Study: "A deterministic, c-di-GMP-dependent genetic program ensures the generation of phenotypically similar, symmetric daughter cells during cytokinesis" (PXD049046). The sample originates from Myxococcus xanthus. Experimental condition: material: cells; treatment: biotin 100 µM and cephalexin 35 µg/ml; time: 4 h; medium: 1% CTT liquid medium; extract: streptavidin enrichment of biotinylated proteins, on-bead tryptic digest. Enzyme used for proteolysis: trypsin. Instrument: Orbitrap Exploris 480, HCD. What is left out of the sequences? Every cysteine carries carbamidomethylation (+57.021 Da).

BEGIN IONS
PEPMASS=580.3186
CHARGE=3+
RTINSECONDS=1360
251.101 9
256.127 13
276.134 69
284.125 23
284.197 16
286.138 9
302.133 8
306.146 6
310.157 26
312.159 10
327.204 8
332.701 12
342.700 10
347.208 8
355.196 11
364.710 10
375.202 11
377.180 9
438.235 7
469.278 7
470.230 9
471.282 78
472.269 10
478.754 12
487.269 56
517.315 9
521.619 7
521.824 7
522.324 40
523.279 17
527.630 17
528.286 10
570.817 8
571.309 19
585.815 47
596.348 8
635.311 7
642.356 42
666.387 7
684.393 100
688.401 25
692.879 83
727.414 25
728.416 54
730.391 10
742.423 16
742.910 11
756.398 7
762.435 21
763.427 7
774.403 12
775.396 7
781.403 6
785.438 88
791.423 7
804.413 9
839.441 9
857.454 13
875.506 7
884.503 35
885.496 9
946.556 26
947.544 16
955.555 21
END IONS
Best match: TGPVTIGGDPLVDSVRR
Estimated probability: 0.90
Chemical formula: C74H127N23O25; Precursor error: -1.9 ppm; Intensity explained: 28%; Bond coverage: 7 of 16; Order taken from the database: T1-G2, G7-D9, P10-D13, S14-R17
Ions assigned: 256.13 b3, 284.13 int(VDS-H2O), 302.13 int(VDS), 327.20 a4, 355.20 b4, 438.24 b5-H2O, 471.28 y8^2, 517.32 y4, 527.63 y15^3, 585.82 y11^2, 642.36 y12^2, 692.88 y13^2, 742.42 y14^2, 774.40 b16-NH3^2